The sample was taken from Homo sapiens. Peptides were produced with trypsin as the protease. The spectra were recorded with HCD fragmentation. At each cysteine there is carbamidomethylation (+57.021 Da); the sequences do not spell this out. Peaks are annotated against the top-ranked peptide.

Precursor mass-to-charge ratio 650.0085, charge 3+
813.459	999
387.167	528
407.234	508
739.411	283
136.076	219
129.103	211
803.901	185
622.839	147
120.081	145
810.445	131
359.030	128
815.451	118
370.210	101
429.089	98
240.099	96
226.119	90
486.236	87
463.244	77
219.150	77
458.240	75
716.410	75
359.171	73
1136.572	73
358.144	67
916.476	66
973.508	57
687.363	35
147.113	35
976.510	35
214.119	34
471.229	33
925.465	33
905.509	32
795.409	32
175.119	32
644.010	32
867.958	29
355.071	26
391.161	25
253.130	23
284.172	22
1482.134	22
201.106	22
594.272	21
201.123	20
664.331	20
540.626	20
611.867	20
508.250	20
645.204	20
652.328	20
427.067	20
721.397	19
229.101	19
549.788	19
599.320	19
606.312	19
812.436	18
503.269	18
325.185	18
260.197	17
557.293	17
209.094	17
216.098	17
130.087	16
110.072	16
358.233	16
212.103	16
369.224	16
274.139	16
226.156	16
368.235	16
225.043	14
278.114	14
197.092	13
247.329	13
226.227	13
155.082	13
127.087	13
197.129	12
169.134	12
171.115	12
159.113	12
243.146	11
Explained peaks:
147.11 → y(1)
284.17 → y(2)
739.41 → y(6)
370.21 → y(6)(2+)
810.45 → y(7)
973.51 → y(8)
1136.57 → y(9)
803.90 → y(13)(2+)
867.96 → y(14)(2+)
214.12 → b(2)
812.44 → b(7)
129.10 → y(1)-H2O
130.09 → y(1)-NH3
721.40 → y(6)-H2O
197.09 → b(2)-NH3
325.19 → b(3)-NH3
795.41 → b(7)-NH3
644.01 → precursor-H2O(3+)
358.14 → PME internal
471.23 → PMEL internal
486.24 → KPME internal
110.07 → imm H
136.08 → imm Y
Candidates:
1. VNKPMELYYAPTKEHK (confident)
Calculated monoisotopic mass: 1946.9924 Da
Precursor error: +5.8 ppm
Share of listed intensity explained: 29%
Bonds covered: 8 of 15
Protein's organism: Homo sapiens
Precursor neutral mass: 1947.004 Da
Residues whose order the peaks leave open: V1-N2, P4-L7, P11-E14